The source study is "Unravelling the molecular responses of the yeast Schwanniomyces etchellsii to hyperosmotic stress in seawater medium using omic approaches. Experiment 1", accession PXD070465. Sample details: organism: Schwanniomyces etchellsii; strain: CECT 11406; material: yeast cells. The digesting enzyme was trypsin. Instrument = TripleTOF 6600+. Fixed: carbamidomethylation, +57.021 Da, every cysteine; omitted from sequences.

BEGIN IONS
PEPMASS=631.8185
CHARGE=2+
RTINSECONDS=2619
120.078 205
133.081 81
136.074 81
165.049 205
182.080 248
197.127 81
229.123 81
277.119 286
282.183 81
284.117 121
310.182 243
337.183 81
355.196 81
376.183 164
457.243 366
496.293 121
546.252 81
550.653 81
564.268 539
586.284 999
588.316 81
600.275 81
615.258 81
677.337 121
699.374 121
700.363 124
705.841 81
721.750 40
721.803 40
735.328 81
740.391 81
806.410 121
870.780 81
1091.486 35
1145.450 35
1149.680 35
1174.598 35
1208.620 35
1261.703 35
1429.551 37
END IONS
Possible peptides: {"[Gln->pyro-Glu]-QVVFEIPGEVY": 0.99}
Modifications: cyclisation to pyroglutamate on the N-terminus
Chemical formula: C61H87N11O18
Theoretical neutral mass: 1261.6231 Da
Mass error: -0.5 ppm
Intensity explained: 63%
Bonds covered: 5 of 10
Neutral mass: 1261.622 Da
Residues whose order the peaks leave open: Q1-V3, P7-V10
Peaks accounted for: 120.078 is imm. F, 136.074 is imm. Y, 182.080 is y1, 277.119 is int FE, 282.183 is a3, 310.182 is b3, 376.183 is int VFE, 457.243 is b4, 546.252 is y5-H2O, 564.268 is y5, 586.284 is b5, 677.337 is y6, 699.374 is b6